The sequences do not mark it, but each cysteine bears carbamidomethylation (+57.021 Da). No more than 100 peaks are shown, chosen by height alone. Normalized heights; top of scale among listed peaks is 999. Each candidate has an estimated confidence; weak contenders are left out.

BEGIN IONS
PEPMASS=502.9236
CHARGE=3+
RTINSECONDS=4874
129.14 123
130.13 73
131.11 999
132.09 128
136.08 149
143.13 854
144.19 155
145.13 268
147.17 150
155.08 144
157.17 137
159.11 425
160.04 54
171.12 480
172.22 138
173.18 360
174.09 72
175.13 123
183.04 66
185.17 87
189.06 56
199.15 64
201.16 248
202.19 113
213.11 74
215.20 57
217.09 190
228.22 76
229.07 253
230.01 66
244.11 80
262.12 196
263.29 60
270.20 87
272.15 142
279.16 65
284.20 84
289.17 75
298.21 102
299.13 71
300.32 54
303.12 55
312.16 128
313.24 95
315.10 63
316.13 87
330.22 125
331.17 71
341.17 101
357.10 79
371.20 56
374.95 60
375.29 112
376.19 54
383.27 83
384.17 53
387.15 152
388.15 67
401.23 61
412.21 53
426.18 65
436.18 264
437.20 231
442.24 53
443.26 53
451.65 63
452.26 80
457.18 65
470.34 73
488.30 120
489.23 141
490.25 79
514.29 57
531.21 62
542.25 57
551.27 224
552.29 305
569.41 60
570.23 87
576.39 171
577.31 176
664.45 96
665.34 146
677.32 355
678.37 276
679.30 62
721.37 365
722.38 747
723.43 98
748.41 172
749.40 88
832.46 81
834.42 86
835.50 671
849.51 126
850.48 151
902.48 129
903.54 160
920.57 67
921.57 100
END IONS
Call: SALDTVATATSNLDK [confident]
Elemental formula: C62H107N17O26
Theoretical neutral mass: 1505.7573 Da
Mass error: -5.5 ppm
Matched intensity: 24%
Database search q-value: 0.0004
Protein match: Uncharacterized protein (AB1Y20_020647, A0AB34JY14)
Location: 121-135
Stretches of unproven order: S1-A2
Fragment ions: 131.11 is a(2), 159.11 is b(2), 677.32 is y(6), 262.12 is y(2), 748.41 is y(7), 576.39 is y(5), 387.15 is b(4), 147.17 is y(1), 272.15 is b(3), 489.23 is y(4), 849.51 is y(8), 129.14 is y(1)-H2O, 488.30 is b(5), 375.29 is y(3), 749.40 is y(7) iso1, 244.11 is y(2)-H2O or a(3), 920.57 is y(9), 371.20 is b(8)-H2O²⁺

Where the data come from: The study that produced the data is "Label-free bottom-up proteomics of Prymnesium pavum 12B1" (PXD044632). The sample originates from Prymnesium parvum. The sample: strain: 12B1; material: lyophilized cell pellet; extract: tryptic peptides (urea/SDS lysate). Peptides were generated by digestion with trypsin. Instrument and fragmentation method: Orbitrap Fusion, HCD. MS2 resolution: low (0.5 m/z tolerance).